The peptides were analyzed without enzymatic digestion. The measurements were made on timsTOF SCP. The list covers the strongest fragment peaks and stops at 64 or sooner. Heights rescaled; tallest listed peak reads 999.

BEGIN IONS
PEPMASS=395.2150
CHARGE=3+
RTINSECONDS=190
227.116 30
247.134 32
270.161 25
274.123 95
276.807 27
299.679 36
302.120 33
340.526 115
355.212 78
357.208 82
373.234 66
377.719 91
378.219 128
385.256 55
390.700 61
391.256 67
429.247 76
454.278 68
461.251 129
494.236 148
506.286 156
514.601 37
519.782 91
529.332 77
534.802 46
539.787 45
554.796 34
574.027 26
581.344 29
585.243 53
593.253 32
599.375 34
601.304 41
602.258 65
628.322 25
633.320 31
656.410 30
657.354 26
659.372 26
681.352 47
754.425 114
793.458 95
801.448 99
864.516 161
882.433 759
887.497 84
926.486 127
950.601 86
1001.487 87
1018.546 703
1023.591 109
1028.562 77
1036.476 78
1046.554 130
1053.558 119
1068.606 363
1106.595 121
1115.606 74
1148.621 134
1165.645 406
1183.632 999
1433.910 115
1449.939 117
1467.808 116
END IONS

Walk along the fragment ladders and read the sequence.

The precursor is at m/z 395.2150, its charge is 3+, and its neutral mass is 1182.623 Da.

y ladder, read from the C-terminal end, beginning with water plus a proton (19.018):
y2 227.116: +208.098 = possibly A + H
y3 355.212: +128.096 = K
y4 454.278: +99.066 = V
y ion 754.425: +300.147 = an open gap
y ion 1068.606: +314.181 = possibly K + W
The whole peptide (MH+) lies 115.02 above the last y ion, matching D

b-ion ladder, read starting at the N-terminus, from a single proton (1.007):
b2 302.120: +301.113 = possibly D + W
b ion 602.258: +300.138 = possibly H + Y, or N + W
b ion 1028.562: +426.304 = an open gap
How far from the last b ion to MH+ minus water? 137.06 = H

Given the precursor mass, the b ion at 302.120 and the y ion at 1068.606 break bonds that are 186.09 apart: W
Given the precursor mass, the b ion at 302.120 and the y ion at 754.425 break bonds that are 128.09 apart: K
Given the precursor mass, the b ion at 602.258 and the y ion at 754.425 break bonds that are 172.05 apart: possibly D + G
Given the precursor mass, the b ion at 602.258 and the y ion at 454.278 break bonds that are 128.10 apart: K
Given the precursor mass, the b ion at 1028.562 and the y ion at 227.116 break bonds that are 71.04 apart: A

That gives DWK[172.05 Da]KVKAH; these steps do not settle the rest.

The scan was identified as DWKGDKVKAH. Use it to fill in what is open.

172.05: GD, 172.048 by calculation
Peptide mass: 1182.615 Da (calculated).

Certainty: confident, 99%
Annotation: 227.116 = y2, 274.123 = a2, 302.120 = b2, 355.212 = y3, 377.719 = y7++, 454.278 = y4, 534.802 = y9++, 585.243 = b5-NH3, 602.258 = b5, 754.425 = y7, 864.516 = y8-H2O, 1028.562 = b9, 1068.606 = y9, 1183.632 = parent